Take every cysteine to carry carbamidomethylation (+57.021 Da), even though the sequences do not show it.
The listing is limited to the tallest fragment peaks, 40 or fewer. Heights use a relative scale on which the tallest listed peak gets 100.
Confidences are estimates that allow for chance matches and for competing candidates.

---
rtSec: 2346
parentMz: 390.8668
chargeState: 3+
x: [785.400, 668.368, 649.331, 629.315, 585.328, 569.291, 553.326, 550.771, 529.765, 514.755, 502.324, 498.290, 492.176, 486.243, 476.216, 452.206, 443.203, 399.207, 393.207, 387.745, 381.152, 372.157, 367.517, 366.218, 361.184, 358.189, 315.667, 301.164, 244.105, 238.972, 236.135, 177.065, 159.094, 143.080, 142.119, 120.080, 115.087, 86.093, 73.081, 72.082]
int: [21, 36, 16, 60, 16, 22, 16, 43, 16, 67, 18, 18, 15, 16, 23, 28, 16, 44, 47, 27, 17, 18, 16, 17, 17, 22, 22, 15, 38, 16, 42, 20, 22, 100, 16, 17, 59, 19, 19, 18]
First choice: AAGWGVMVSHR 99%
Modifications: none | Elemental formula: C51H79N17O13S | Theoretical neutral mass: 1169.5764 Da | Mass error: +1.9 ppm | Explained intensity: 46% | Neutral mass: 1169.579 Da | Order not fixed by the main ion series: M7-V8, S9-R11
Matched peaks: 399.21 (y3+); 629.32 (y5+); 785.40 (y7+); 393.21 (y7++); 486.24 (y8++); 514.76 (y9++); 143.08 (b2+); 443.20 (b5+); 115.09 (a2+); 244.11 (int GW); 72.08 (immonium V); 159.09 (immonium W)

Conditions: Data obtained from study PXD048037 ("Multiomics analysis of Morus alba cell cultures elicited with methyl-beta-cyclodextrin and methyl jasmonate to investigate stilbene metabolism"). The sample was taken from Morus alba. Morus alba cell suspension cultures were elicited with methyl-beta-cyclodextrin plus methyl jasmonate to study stilbene biosynthesis. Elicited and control cultures were sampled over a time course, and label-free proteomics was run at 24, 48 and 72 hours alongside RNA-seq used to reannotate the genome. Experimental condition: material: suspension culture cells; extract: total protein, phenol extraction, tryptic digest; time: 72 h. The digestion used trypsin. Instrument and fragmentation method: 6550 iFunnel Q-TOF LC/MS, CID.